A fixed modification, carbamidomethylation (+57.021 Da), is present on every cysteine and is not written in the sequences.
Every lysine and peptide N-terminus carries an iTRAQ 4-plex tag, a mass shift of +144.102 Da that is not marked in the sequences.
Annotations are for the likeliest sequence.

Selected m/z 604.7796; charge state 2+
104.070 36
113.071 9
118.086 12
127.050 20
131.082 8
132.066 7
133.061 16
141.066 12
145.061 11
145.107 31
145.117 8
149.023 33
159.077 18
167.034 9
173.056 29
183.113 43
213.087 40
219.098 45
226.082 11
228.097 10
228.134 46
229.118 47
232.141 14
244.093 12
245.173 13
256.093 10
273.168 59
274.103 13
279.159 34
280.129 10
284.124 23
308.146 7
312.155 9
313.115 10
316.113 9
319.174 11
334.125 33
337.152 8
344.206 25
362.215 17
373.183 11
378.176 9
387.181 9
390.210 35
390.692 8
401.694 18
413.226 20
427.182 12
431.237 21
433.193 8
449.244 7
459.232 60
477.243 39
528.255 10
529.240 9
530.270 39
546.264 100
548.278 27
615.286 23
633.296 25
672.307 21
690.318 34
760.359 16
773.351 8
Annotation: 546.26 [b4], 273.17 [b1], 229.12 [y2-NH3], 228.13 [y2-H2O], 690.32 [b6], 344.21 [b2], 633.30 [b5], 615.29 [b5-H2O], 672.31 [b6-H2O], 431.24 [b3], 413.23 [b3-H2O], 245.17 [a1], 274.10 [ASD internal], 118.09 [y1], 528.26 [b4-H2O], 256.09 [ASD-H2O internal], 529.24 [b4-NH3], 773.35 [b7-H2O]
Top hit: QASDSGTGDQV
ID confidence: firm, 99%
Modifications: only the fixed ones
Formula: C44[13C]3H77N14[15N]O22
Theoretical neutral mass: 1207.5439 Da
Explained intensity: 36%
Bonds covered: 7 of 10
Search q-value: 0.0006
Organism: Homo sapiens
Measured neutral mass: 1207.545 Da
Residues whose order the peaks leave open: T7-Q10

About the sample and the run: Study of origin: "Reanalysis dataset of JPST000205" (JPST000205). Organism(s): Homo sapiens. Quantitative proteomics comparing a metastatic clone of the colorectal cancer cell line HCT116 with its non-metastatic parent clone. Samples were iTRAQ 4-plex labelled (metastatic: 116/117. Experimental condition: strain: HCT116; material: cells; health: colorectal cancer; itraq mix: metastatic clone (116, 117) vs non-metastatic parent clone (114, 115). Cleavage enzyme: trypsin. MS used: LTQ Orbitrap Velos.